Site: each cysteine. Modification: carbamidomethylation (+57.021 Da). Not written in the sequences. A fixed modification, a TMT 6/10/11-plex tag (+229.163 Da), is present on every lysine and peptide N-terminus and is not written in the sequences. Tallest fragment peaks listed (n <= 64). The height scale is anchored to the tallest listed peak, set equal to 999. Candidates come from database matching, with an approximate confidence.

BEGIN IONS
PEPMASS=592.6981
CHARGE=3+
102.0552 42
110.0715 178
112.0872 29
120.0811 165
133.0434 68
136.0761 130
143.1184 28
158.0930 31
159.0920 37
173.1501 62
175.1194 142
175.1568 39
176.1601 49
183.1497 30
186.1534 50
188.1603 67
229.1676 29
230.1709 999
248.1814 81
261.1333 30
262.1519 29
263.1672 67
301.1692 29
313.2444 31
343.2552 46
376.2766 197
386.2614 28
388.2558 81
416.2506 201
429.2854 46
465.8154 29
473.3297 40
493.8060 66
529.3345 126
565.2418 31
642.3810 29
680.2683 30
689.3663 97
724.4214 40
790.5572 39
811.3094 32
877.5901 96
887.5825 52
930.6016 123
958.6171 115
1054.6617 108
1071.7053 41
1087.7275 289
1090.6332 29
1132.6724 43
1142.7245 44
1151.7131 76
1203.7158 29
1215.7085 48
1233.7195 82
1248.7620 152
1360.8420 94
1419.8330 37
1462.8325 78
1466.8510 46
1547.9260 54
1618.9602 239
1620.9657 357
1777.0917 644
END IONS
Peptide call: WLCPLSGKK
Match confidence: firm, 99%
Modifications: only the fixed ones
Chemical formula: C74[13C]12H141N16[15N]3O18S
Precursor mass error: -0.7 ppm
Intensity explained: 36%
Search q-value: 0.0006
From protein: Serrate RNA effector molecule homolog (SRRT, Q9BXP5)
Location: 713-721
Species: Homo sapiens
Order taken from the database: P4-L5, G7-K8
Peak identities: 230.1709 = tag ion, 1087.7275 = y6, 416.2506 = b1, 376.2766 = y1, 529.3345 = b2, 689.3663 = b3, 877.5901 = y4, 1360.8420 = y8, 388.2558 = a1, 133.0434 = C(cam) immonium, 790.5572 = y3, 159.0920 = W immonium

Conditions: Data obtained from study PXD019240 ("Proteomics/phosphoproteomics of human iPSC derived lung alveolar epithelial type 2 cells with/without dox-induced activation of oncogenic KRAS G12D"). The specimen is from Homo sapiens. Experimental condition: strain: iPSC line with NKX2-1 GFP and SFTPC tdTomato reporters; material: iPSC-derived alveolar epithelial type 2 cells; genotype: doxycycline-inducible KRAS G12D in AAVS1; extract: whole proteome; tmt mix: doxycycline vs vehicle. Digestion: trypsin. MS/MS acquired on Q Exactive HF-X. Fragments with a clear isotope pattern were recalculated as singly charged ions.